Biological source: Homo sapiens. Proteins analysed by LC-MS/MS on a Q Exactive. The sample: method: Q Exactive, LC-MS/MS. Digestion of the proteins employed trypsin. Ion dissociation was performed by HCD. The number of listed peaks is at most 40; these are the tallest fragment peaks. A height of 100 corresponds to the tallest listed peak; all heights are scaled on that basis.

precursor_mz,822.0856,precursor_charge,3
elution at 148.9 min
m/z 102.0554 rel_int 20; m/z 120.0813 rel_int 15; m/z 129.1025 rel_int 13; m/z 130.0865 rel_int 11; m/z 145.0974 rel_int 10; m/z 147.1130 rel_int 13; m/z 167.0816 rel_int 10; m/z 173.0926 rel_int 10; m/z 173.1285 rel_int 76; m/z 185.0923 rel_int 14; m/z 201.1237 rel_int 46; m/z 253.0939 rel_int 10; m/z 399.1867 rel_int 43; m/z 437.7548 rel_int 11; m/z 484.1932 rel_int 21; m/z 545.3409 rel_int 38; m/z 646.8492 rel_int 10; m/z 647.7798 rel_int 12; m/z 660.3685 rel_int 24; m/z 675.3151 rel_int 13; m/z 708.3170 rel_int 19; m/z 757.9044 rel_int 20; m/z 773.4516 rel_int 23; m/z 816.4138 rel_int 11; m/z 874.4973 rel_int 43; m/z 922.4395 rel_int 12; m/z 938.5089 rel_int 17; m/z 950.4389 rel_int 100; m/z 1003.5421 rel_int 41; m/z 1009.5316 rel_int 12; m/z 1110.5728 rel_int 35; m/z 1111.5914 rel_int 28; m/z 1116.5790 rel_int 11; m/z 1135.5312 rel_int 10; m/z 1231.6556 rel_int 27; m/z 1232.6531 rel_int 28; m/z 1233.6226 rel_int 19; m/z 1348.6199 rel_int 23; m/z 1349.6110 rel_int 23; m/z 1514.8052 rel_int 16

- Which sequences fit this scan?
  FRMESGIEPSVDLETLDERIK - 99%

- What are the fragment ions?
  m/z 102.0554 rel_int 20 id imm E; m/z 120.0813 rel_int 15 id imm F; m/z 129.1025 rel_int 13 id y1-H2O; m/z 130.0865 rel_int 11 id y1-NH3; m/z 145.0974 rel_int 10 id ?; m/z 147.1130 rel_int 13 id y1; m/z 167.0816 rel_int 10 id internal PS-H2O; m/z 173.0926 rel_int 10 id ?; m/z 173.1285 rel_int 76 id ?; m/z 185.0923 rel_int 14 id internal PS; m/z 201.1237 rel_int 46 id ?; m/z 253.0939 rel_int 10 id ?; m/z 399.1867 rel_int 43 id internal PSVD; m/z 437.7548 rel_int 11 id y7^2; m/z 484.1932 rel_int 21 id ?; m/z 545.3409 rel_int 38 id y4; m/z 646.8492 rel_int 10 id ?; m/z 647.7798 rel_int 12 id ?; m/z 660.3685 rel_int 24 id y5; m/z 675.3151 rel_int 13 id ?; m/z 708.3170 rel_int 19 id b6; m/z 757.9044 rel_int 20 id y13^2; m/z 773.4516 rel_int 23 id y6; m/z 816.4138 rel_int 11 id parent-NH3^3; m/z 874.4973 rel_int 43 id y7; m/z 922.4395 rel_int 12 id a8; m/z 938.5089 rel_int 17 id ?; m/z 950.4389 rel_int 100 id b8; m/z 1003.5421 rel_int 41 id y8; m/z 1009.5316 rel_int 12 id ?; m/z 1110.5728 rel_int 35 id ?; m/z 1111.5914 rel_int 28 id ?; m/z 1116.5790 rel_int 11 id ?; m/z 1135.5312 rel_int 10 id ?; m/z 1231.6556 rel_int 27 id y10; m/z 1232.6531 rel_int 28 id y10 iso1; m/z 1233.6226 rel_int 19 id ?; m/z 1348.6199 rel_int 23 id b12; m/z 1349.6110 rel_int 23 id ?; m/z 1514.8052 rel_int 16 id y13

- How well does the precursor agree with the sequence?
  That is an error of +1.4 ppm, since the calculated m/z is 822.0845.

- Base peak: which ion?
  m/z 950.4389 = b8; the first 8 residues (FRMESGIE), charge 1+.

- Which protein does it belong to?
  Glucose-induced degradation protein 8 homolog (GID8, Q9NWU2), residues 49 to 69.

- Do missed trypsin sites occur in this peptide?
  The number of missed sites is 2: after R2 and R19.